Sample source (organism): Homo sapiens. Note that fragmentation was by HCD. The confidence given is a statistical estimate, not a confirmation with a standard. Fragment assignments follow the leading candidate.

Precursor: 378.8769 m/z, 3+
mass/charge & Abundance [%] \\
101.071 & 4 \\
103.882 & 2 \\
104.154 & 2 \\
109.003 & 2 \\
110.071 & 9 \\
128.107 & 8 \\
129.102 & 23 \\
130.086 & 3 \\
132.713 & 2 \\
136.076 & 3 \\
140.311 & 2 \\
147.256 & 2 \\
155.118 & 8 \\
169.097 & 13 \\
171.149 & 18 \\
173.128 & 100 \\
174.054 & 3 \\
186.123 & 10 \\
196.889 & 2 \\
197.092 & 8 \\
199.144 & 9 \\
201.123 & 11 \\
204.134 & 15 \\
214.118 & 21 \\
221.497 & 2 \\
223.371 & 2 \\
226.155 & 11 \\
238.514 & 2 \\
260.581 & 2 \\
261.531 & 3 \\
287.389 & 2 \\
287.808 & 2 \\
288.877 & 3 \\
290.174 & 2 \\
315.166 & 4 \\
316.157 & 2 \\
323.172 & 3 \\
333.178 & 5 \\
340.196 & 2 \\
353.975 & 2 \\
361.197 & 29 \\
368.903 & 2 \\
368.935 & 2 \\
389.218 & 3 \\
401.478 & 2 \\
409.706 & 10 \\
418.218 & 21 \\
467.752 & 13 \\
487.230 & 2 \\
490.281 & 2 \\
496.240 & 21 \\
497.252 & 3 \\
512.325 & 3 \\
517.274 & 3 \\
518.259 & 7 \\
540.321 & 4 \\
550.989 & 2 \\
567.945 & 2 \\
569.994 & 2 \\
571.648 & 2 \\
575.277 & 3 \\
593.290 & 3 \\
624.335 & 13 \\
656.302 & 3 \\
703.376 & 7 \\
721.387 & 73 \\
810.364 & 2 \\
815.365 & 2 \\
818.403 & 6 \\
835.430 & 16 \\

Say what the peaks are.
{"129.102": "y1-H2O", "130.086": "y1-NH3", "136.076": "immonium Y", "171.149": "int VV-CO", "173.128": "a2", "186.123": "y2-H2O", "199.144": "int VV", "201.123": "b2", "204.134": "y2", "214.118": "int VN", "226.155": "int PK", "315.166": "y3-H2O", "333.178": "y3", "340.196": "int NPK", "361.197": "y6 2+", "389.218": "int PKY", "409.706": "y7-NH3 2+", "418.218": "y7 2+", "467.752": "y8 2+", "496.240": "y4", "518.259": "int PKYE", "624.335": "y5", "703.376": "y6-H2O", "721.387": "y6", "818.403": "y7-NH3", "835.430": "y7"}

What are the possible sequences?
TVVNPKYEGK
Reliability: 99%